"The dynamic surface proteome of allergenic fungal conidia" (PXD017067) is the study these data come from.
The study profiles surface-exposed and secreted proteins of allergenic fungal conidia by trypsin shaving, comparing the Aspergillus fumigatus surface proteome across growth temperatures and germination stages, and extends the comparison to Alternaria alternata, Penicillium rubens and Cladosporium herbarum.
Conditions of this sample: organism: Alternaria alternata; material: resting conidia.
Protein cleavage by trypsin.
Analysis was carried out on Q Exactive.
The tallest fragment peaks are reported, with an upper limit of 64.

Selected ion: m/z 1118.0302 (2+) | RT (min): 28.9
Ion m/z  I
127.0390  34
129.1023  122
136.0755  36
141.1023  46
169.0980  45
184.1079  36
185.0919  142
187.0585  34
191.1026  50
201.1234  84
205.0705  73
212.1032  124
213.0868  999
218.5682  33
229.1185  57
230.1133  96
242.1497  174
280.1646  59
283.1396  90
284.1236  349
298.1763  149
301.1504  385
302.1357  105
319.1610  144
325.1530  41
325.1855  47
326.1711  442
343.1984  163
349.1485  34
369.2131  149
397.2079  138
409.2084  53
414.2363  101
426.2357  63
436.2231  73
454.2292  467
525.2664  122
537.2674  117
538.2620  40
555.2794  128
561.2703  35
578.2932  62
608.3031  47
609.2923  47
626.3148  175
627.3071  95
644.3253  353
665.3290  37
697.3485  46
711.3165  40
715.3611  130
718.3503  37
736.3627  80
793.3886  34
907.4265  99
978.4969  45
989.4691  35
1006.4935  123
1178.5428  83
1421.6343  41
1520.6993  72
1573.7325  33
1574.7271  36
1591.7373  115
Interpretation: KTYGQSAGNVGDEGGVAPDIQTA, 99%
Mods: none
Chemical formula: C93H147N27O37
Mass error: +0.3 ppm
Explained intensity: 57%
Bond coverage: 12 of 22
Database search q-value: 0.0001
Neutral mass: 2234.046 Da
Order taken from the database: K1-Q5, G11-D12, E13-G15, P18-I20, T22-A23
Annotation: 454.2292 int(PDIQ), 326.1711 int(PDI), 301.1504 y3-H2O, 644.3253 y6, 284.1236 int(APD), 626.3148 y6-H2O, 343.1984 int(IQT), 319.1610 y3, 397.2079 int(APDI), 715.3611 y7, 555.2794 int(PDIQT), 1006.4935 b10, 1591.7373 b17, 302.1357 y3-NH3, 414.2363 y4-H2O, 907.4265 b9, 1178.5428 b12, 736.3627 b7, 1520.6993 b16, 578.2932 b5, 191.1026 y2, 325.1855 int(GVAP), 697.3485 y7-H2O, 978.4969 a10, 1421.6343 b15, 711.3165 b15^2, 665.3290 b6, 718.3503 b7-H2O, 136.0755 imm Y, 1574.7271 b17-H2O isotope, 561.2703 b5-NH3, 989.4691 b10-NH3, 793.3886 b8, 349.1485 int(YGQ), 1573.7325 b17-H2O